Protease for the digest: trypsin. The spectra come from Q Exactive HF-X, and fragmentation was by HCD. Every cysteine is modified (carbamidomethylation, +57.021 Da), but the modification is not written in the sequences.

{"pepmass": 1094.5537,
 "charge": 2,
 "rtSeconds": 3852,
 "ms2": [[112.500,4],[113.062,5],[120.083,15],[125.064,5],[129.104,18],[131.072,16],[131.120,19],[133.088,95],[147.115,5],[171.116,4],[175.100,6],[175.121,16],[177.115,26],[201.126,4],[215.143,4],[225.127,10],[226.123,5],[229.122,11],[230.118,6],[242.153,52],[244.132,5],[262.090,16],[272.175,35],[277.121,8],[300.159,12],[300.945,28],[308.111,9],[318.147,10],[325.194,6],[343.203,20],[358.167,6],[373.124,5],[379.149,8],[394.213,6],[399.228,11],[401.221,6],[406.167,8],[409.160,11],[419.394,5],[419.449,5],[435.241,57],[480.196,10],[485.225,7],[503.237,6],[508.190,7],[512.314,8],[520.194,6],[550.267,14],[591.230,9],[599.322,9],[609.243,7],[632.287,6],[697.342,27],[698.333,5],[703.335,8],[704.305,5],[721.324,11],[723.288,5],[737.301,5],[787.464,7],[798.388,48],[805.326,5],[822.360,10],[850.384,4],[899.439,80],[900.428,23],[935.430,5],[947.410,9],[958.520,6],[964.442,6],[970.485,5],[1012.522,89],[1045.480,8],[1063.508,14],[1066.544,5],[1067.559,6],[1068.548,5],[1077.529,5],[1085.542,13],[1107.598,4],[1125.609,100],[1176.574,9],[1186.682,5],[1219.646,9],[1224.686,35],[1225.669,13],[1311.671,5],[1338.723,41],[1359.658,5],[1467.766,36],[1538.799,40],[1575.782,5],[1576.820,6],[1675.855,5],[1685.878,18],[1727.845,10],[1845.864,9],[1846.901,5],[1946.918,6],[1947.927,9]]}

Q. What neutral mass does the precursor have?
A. 2187.093 Da [(m/z − 1.00728) × 2].

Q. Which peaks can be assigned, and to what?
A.
175.121,y1
272.175,y2
435.241,y3
550.267,y4
697.342,y5
798.388,y6
899.439,y7
1012.522,y8
1125.609,y9
1224.686,y10
1338.723,y11
1467.766,y12
1538.799,y13
1685.878,y14
242.153,b2
343.203,b3
503.237,b4
850.384,b7
964.442,b8
1063.508,b9
1176.574,b10
1107.598,y9-H2O
225.127,b2-NH3
325.194,b3-H2O
485.225,b4-H2O
632.287,b5-H2O
703.335,b6-H2O
947.410,b8-NH3
1045.480,b9-H2O
1085.542,precursor-H2O(2+)
215.143,internal LT
230.118,internal QT
262.090,internal TC
308.111,internal CF
379.149,internal CFA
409.160,internal TCF
480.196,internal TCFA
508.190,internal CFAE
120.083,imm. F

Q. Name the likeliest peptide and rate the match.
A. LQTCFAENVILTTFDYPR (confident, 99%)

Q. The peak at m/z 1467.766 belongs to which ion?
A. The signal at m/z 1467.766 is annotated y12: the last 12 residues (ENVILTTFDYPR), charge 1+.

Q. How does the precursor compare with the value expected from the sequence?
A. Compared with the calculated m/z (1094.5408), the error amounts to +11.8 ppm.